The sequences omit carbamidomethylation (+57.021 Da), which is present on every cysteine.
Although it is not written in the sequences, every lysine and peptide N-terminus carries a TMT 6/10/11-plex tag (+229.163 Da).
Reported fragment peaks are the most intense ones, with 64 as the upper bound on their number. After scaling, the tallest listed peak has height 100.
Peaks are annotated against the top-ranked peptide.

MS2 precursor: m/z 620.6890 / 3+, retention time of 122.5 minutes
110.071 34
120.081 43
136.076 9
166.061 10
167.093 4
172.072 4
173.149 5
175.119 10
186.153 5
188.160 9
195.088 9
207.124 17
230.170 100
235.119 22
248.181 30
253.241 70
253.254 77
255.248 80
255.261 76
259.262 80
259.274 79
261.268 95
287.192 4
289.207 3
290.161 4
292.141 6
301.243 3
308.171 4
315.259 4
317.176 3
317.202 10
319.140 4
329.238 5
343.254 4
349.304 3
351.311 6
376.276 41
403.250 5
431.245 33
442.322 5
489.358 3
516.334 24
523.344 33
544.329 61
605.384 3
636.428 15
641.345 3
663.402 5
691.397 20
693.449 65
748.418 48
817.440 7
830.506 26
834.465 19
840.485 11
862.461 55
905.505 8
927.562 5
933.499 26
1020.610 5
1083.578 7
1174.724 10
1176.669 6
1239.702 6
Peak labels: imm(H) (110.07), imm(F) (120.08), whole tag (230.17), a1 (289.21), PHG internal (292.14), HGL internal (308.17), b1 (317.20), FGN internal (319.14), y1 (376.28), a2 (403.25), b2 (431.25), a3 (516.33), y2 (523.34), b3 (544.33), y3 (636.43), a4 (663.40), b4 (691.40), y4 (693.45), b5 (748.42), y5 (830.51), a6 (834.47), b6 (862.46), a7 (905.51), y6 (927.56), b7 (933.50)
Suggested sequence: SNIFGNAPHGLFK, 0.99
Calculated mass: 1859.0459 Da
Precursor mass error: -0.4 ppm
Matched intensity: 47%
Bond coverage: 12 of 12
Observed mass: 1859.045 Da

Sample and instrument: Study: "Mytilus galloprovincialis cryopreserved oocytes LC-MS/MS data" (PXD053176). Origin (species): Mytilus galloprovincialis. The sample: material: oocytes; multiplexed conditions: seawater control, DMSO 1.5 M, ethylene glycol 1.5 M, each cryoprotectant with flash freezing or monitored slow freezing; fraction: 8. The peptides come from proteins digested with trypsin. What were the spectra measured on? LTQ Orbitrap Elite.